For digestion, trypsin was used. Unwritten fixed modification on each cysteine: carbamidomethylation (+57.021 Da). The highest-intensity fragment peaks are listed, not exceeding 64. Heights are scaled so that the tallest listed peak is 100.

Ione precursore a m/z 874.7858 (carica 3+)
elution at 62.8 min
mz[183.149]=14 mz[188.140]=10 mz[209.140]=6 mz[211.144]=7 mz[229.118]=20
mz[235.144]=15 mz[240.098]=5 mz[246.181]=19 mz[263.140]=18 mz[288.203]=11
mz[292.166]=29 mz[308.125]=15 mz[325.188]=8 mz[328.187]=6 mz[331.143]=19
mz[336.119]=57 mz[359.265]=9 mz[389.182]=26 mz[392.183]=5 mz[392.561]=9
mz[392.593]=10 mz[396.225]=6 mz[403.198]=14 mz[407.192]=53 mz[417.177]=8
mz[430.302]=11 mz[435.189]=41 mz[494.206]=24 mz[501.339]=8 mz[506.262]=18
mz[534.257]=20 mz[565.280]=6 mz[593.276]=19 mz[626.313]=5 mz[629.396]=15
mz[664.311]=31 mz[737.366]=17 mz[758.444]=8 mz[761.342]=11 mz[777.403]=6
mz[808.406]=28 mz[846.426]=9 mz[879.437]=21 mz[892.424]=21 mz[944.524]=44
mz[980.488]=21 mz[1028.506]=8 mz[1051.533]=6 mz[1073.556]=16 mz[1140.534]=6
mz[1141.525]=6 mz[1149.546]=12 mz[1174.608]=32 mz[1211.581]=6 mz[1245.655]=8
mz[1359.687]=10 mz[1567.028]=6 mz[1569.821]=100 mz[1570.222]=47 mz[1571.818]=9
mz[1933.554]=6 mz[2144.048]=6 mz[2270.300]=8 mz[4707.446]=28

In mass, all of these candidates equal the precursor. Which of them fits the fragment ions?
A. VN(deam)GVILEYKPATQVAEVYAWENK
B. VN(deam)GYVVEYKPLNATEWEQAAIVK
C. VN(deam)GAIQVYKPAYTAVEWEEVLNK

VN(deam)GYVVEYKPLNATEWEQAAIVK, listed as B. Ion matches (b and y): 0 for A, 14 for B and 1 for C.

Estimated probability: 95%
Fragment ions:
| m/z | ion |
|---|---|
| 246.181 | y2 |
| 359.265 | y3 |
| 430.302 | y4 |
| 501.339 | y5 |
| 629.396 | y6 |
| 758.444 | y7 |
| 944.524 | y8 |
| 1073.556 | y9 |
| 1174.608 | y10 |
| 1245.655 | y11 |
| 1359.687 | y12 |
| 1569.821 | y14 |
| 435.189 | b4 |
| 534.257 | b5 |
| 417.177 | b4-H2O |
| 407.192 | a4 |
| 506.262 | a5 |
| 325.188 | int(PLN) |
| 328.187 | int(VVE) |
| 336.119 | int(N(deam)GY) |
| 392.183 | int(VEY) |
| 396.225 | int(PLNA) |
| 626.313 | int(PLNATE) |